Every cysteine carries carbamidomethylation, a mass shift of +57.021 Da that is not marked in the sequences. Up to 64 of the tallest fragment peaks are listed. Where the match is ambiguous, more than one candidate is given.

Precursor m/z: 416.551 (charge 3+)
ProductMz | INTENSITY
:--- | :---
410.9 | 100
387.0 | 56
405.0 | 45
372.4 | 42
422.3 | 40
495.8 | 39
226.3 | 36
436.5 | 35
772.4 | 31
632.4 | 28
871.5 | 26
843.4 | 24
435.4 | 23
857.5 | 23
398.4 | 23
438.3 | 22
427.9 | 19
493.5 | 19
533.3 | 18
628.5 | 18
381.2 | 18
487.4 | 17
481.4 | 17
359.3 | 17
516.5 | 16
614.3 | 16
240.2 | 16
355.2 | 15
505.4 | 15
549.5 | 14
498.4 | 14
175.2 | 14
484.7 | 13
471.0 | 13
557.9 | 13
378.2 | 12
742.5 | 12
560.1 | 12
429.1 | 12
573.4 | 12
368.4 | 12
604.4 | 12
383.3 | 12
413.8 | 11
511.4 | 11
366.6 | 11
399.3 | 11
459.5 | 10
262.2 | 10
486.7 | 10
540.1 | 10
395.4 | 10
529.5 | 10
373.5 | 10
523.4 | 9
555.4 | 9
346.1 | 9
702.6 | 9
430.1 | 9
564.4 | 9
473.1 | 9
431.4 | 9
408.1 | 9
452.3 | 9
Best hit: FEVQKEQPSR
Confidence: 98%
PTMs: none | Molecular formula: C54H86N16O18 | Matched intensity: 24% | Backbone bonds with an ion: 6 of 9 | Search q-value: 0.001 | Protein match: Protein FAM227B isoform X1 (FAM227B, A0A6J0TDX2) | Protein's organism: Pogona vitticeps | Residues whose order the peaks leave open: F1-E2, V3-K5
Fragment assignments:
175.2,y1
262.2,y2
359.3,y3
372.4,b6-H2O²⁺ or y6²⁺
381.2,b6²⁺
410.9,p-H2O³⁺
436.5,b7-H2O²⁺ or y7²⁺
486.7,y8²⁺
487.4,y4
632.4,b5

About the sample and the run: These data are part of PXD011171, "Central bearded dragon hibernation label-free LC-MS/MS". The sample was taken from Pogona vitticeps. Proteins were subjected to digestion with trypsin. Spectrometer: Orbitrap Fusion Lumos. The fragment scans are low resolution (about ±0.5 m/z).